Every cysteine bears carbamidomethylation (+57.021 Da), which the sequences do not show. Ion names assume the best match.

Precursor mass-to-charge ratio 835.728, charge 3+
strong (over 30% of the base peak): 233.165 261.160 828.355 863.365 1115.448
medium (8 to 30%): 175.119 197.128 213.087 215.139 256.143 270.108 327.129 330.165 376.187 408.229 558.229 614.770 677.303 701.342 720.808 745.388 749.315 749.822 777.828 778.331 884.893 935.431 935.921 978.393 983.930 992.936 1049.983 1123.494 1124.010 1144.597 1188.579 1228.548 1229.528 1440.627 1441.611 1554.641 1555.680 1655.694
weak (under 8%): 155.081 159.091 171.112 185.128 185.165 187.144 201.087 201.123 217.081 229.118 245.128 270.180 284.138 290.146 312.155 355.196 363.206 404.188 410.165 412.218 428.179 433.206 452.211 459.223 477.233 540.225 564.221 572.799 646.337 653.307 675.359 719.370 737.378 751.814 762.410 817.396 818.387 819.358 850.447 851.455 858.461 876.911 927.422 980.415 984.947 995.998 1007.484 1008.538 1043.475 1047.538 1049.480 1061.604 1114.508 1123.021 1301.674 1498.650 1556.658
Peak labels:
y1: 175.119
y2: 290.146
y3: 404.188
y4: 564.221
y5: 677.303
y7: 863.365
y8: 978.393
y9: 1115.448
y9^2+: 558.229
y10: 1228.548
y10^2+: 614.770
y12: 1440.627
y12^2+: 720.808
y13^2+: 749.315
y14: 1554.641
y14^2+: 777.828
y15: 1655.694
y15^2+: 828.355
y16^2+: 884.893
y17^2+: 935.431
y18^2+: 992.936
y19^2+: 1049.480
y20^2+: 1123.021
b2: 261.160
b3: 408.229
b6: 737.378
b9: 1008.538
y15-H2O^2+: 819.358
y18-H2O^2+: 983.930
y20-NH3^2+: 1114.508
b6-H2O: 719.370
b10-H2O: 1047.538
b11-H2O: 1144.597
a2: 233.165
GP internal: 155.081
TL-CO internal: 187.144
TL-H2O internal: 197.128
LD-CO internal: 201.123
PD internal: 213.087
TL internal: 215.139
DT internal: 217.081
LD internal: 229.118
GPD internal: 270.108
LDT-H2O internal: 312.155
GGPD internal: 327.129
LDT internal: 330.165
FLD internal: 376.187
FLDT internal: 477.233
y13^2+ M+1: 749.822
y14^2+ M+1: 778.331
y19^2+ M+1: 1049.983
Possible sequences:
  FLFLDTLTGGPDIHDGELCNDR | almost certain, 99%
Chemical formula: C109H165N29O37S; Calculated monoisotopic mass: 2504.1642 Da; Intensity explained: 75%; Backbone bonds with an ion: 18 of 21; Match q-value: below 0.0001; Neutral mass: 2504.162 Da; Order not fixed by the main ion series: F1-L2, P11-D12, G16-E17

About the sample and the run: The study covers Alteromonas macleodii and Ruegeria pomeroyi DSS-3. Conditions of this sample: strain: DSS-3; material: cells; medium: acetate. Enzymatic digestion was performed using trypsin. The instrument was Orbitrap Fusion.